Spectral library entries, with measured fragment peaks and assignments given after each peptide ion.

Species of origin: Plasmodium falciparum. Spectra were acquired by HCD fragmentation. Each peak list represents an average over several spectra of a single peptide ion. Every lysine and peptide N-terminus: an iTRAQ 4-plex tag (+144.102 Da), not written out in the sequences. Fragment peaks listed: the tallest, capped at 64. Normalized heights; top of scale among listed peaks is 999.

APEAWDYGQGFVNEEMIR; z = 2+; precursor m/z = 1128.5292
110.07 114
129.10 321
136.08 181 immonium Y
145.11 438 whole tag
175.12 322 y1
188.15 432 a1
199.11 158
216.15 503 b1
226.12 186
227.10 338
229.16 174
244.09 96
244.13 203
263.10 92
291.22 240
298.14 559 internal PEA
362.17 183
408.19 111
414.25 120 a3
419.25 185 y3
426.20 307
442.24 548 b3
443.22 143
494.26 118
497.27 254
507.26 620
513.28 501 b4
525.27 798
539.29 108
541.23 118
548.29 215 y4
593.33 103
599.25 235 internal PEAWD
603.35 168
610.36 112
622.28 140
638.35 159
640.30 999
641.29 168
671.37 98 a5
688.29 176
699.36 107 b5
708.36 196
718.38 136
742.34 96
753.38 336
759.37 392
769.35 133
783.37 102
787.36 643
791.38 100 y6
801.38 180
814.39 299 b6
854.44 107
855.43 267
872.45 889
882.44 122
890.44 92 y7
900.45 618
1094.53 237 y9
1279.61 321 y11
1442.68 423 y12
1557.70 159 y13
1744.79 104
Estimated probability: 99%

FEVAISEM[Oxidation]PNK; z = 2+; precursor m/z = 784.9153
110.07 191
129.10 176
130.09 89
133.04 64
136.08 241
143.12 76
145.11 618 whole tag
147.11 193
175.12 101
215.08 154
226.12 64
228.18 131
232.14 154
246.18 68
264.18 110 a1
274.15 64
291.22 802 y1
292.18 252 b1
310.18 123
331.14 65
334.15 188
362.15 356
388.20 62
393.23 118 a2
401.26 62
402.25 86
405.26 174 y2
416.23 60
419.27 84
421.22 736 b2
440.21 68
475.23 57
492.30 165 a3
500.30 75
502.31 999 y3
507.27 62
520.29 694 b3
523.21 68
535.26 153
549.27 67
576.32 76
585.35 365 y4-CH4SO
591.33 935 b4
631.36 97
648.35 105
649.35 111 y4
704.41 194 b5
714.39 100 y5-CH4SO
719.34 60
741.46 103
752.92 231 precursor-CH4SO^2+
801.43 444 y6-CH4SO
808.38 90
809.41 73
865.42 139 y6
879.42 193
902.48 59 b7-H2O
914.51 205 y7-CH4SO
978.51 59 y7
985.55 262 y8-CH4SO
1049.54 111 y8
1084.62 98 y9-CH4SO
1213.66 75 y10-CH4SO
1360.73 106
Estimated probability: 99%

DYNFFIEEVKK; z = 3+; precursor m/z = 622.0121
110.07 116
130.07 121
132.08 134
136.08 473 immonium Y
143.04 75
145.11 152 whole tag
159.09 110
166.06 76
185.06 92
188.15 75
219.15 101
223.11 87
235.12 182
251.10 64
260.14 110 b1
291.21 775 y1
322.19 111
327.18 75
331.74 176 y3^2+
370.71 87
387.26 132 y4-H2O^2+
390.28 192
392.26 216
396.26 117 y4^2+
404.30 102
419.31 73
451.78 63 y5-H2O^2+
454.28 62
460.79 174 y5^2+
485.28 71
486.31 64
489.28 68
501.32 64 internal EVK
506.31 428
509.25 74 a3
517.33 198 y6^2+
518.38 72
537.24 425 b3
562.27 68
563.41 321 y2
584.82 74
590.86 191 y7^2+
615.67 62
616.01 141 precursor-H2O^3+
634.35 71
634.85 86
643.36 246
656.31 142 a4
662.48 170 y3
664.40 155 y8^2+
666.43 74
684.31 400 b4
721.42 109 y9^2+
738.41 131
740.42 999
791.52 140 y4
802.95 72 y10^2+
803.38 64 a5
803.46 95 y10^2+ iso1
831.38 142 b5
853.50 94
860.46 280
920.56 189 y5
1033.65 75 y6
Estimated probability: 99%

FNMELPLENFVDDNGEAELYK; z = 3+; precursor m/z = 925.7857
101.07 103
102.05 122 immonium E
110.07 188
127.09 60
129.10 173
136.08 646 immonium Y
143.12 42
145.11 182 whole tag
159.09 147
175.11 80
175.12 74
183.15 263 internal LP-CO
186.09 66
197.13 76
200.14 44
201.12 135
211.14 260 internal LP
212.10 115
213.09 71
215.14 68 internal EL-CO
216.10 48 internal EN-CO
226.08 71 internal EN-H2O
226.12 61
227.10 45
228.14 150
228.18 69
229.12 100
230.08 44 internal DN
230.11 249
234.12 45
243.13 75 internal EL
244.09 180 internal EN
256.13 40
258.11 127 internal GEA
291.22 999 y1
294.18 60
312.19 44
315.13 55
329.18 41
339.20 41
340.19 145 internal ELP
341.15 108
344.15 72
351.20 57
357.18 81 internal LEN
402.25 79
404.30 199
406.22 99 b2
439.22 87
454.23 158 internal PLEN
454.28 428 y2
473.28 42
509.27 60 a3
537.26 123 b3
567.36 210 y3
666.31 735 b4
690.34 41
696.41 132 y4
767.44 175 y5
779.39 943 b5
953.52 166
989.52 46 b7
1006.62 47
1297.61 85 y10
Estimated probability: 99%